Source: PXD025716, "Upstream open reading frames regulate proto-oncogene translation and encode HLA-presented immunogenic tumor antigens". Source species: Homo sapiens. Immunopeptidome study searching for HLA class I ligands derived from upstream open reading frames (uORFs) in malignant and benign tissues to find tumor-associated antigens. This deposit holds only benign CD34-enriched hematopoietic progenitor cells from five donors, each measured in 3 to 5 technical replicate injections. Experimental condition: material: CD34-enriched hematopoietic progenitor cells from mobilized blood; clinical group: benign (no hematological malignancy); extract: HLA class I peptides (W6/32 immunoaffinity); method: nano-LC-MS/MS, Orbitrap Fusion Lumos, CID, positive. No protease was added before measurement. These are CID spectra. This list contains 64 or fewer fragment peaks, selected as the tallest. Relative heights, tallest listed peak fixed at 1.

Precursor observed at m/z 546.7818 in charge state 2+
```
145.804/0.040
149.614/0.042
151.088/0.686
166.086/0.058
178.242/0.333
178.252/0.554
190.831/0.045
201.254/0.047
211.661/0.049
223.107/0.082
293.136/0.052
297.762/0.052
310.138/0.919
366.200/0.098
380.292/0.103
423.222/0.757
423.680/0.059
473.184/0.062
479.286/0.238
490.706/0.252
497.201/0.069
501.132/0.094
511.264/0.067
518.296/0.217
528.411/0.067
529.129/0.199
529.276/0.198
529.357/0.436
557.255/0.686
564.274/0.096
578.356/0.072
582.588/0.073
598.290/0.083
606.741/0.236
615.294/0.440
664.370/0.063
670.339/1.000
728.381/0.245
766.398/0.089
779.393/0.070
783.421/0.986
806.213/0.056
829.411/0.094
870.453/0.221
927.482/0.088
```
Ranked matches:
  AELDQLLSGF (confidence 99%)
Modified residues: none
Calculated monoisotopic mass: 1091.5499 Da
Cleavages seen: 7 of 9
From protein: Tensin-3 (TNS3, Q68CZ2)
Protein positions: 423-432
Neutral mass: 1091.549 Da
Peak labels:
```
145.804/0.040 = n/a
149.614/0.042 = n/a
151.088/0.686 = n/a
166.086/0.058 = y1
178.242/0.333 = n/a
178.252/0.554 = n/a
190.831/0.045 = n/a
201.254/0.047 = n/a
211.661/0.049 = n/a
223.107/0.082 = y2
293.136/0.052 = n/a
297.762/0.052 = n/a
310.138/0.919 = y3
366.200/0.098 = n/a
380.292/0.103 = n/a
423.222/0.757 = y4
423.680/0.059 = n/a
473.184/0.062 = n/a
479.286/0.238 = n/a
490.706/0.252 = n/a
497.201/0.069 = n/a
501.132/0.094 = n/a
511.264/0.067 = n/a
518.296/0.217 = y5-H2O
528.411/0.067 = n/a
529.129/0.199 = n/a
529.276/0.198 = n/a
529.357/0.436 = n/a
557.255/0.686 = b5
564.274/0.096 = n/a
578.356/0.072 = n/a
582.588/0.073 = n/a
598.290/0.083 = n/a
606.741/0.236 = n/a
615.294/0.440 = n/a
664.370/0.063 = y6
670.339/1.000 = b6
728.381/0.245 = n/a
766.398/0.089 = b7-NH3
779.393/0.070 = y7
783.421/0.986 = b7
806.213/0.056 = n/a
829.411/0.094 = n/a
870.453/0.221 = b8
927.482/0.088 = b9
```